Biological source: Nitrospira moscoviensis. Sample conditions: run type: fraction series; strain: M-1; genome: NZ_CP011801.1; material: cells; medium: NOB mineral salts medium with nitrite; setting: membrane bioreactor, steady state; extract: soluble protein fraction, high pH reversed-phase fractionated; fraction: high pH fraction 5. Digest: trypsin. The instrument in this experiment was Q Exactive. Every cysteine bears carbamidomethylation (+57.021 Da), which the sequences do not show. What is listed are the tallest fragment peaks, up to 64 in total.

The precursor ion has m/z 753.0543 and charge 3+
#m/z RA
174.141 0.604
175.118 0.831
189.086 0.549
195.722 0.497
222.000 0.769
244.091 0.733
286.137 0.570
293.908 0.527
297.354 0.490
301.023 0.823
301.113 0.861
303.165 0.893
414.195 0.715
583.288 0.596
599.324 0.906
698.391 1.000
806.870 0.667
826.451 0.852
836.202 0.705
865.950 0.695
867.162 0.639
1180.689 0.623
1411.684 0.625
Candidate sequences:
1) IGDQINADYKEALQVSHLSR (confidence 90%)
Molecular formula: C97H157N29O33
Calculated mass: 2256.1499 Da
Mass error: -3.9 ppm
Share of listed intensity explained: 40%
Backbone bonds with an ion: 7 of 19
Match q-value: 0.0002
Peak identities: 698.391: y6+; 599.324: y5+; 301.113: int. GDQ; 826.451: y7+; 175.118: y1+; 414.195: b4+; 865.950: y15++; 286.137: b3+